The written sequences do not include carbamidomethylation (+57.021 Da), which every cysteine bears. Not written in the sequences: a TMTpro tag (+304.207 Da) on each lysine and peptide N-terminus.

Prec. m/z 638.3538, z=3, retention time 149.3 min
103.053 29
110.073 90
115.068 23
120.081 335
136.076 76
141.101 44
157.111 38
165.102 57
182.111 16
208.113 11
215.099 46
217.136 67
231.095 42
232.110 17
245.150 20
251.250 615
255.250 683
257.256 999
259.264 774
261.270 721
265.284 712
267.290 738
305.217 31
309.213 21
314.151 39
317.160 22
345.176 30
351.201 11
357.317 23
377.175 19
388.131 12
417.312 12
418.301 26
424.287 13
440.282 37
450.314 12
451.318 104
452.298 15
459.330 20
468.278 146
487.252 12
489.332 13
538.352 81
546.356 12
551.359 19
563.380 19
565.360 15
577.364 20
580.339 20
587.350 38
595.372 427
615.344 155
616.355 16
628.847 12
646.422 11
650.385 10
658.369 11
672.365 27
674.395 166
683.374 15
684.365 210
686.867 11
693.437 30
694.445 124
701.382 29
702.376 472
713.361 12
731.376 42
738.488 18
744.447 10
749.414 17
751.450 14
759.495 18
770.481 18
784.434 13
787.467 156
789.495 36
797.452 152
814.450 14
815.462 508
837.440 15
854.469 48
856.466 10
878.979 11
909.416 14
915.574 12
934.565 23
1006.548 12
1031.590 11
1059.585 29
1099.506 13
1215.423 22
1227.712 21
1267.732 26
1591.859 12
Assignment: YFSLPFCVGSK, probability 99%
Calculated monoisotopic mass: 1912.0414 Da | Error: -0.9 ppm | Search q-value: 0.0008 | Observed mass: 1912.040 Da
Matched peaks: immonium F at 120.081, immonium Y at 136.076, a1 at 440.282, y1 at 451.318, b1 at 468.278, y2 at 538.352, y3-H2O at 577.364, a2 at 587.350, y3 at 595.372, b2 at 615.344, b3-H2O at 684.365, y4 at 694.445, b3 at 702.376, a4 at 787.467, b4-H2O at 797.452, b4 at 815.462, y5-NH3 at 837.440, y5 at 854.469, a6 at 1031.590, b6 at 1059.585

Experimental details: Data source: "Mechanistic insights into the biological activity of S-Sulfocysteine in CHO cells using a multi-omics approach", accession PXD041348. Species sampled: Cricetulus griseus. Sample details: run type: fraction series; strain: CHO-K1 GS; material: cells; extract: tryptic peptides, high pH reversed-phase fraction; fraction: fraction 4. The sample was digested using trypsin. Analysis was carried out on timsTOF Pro.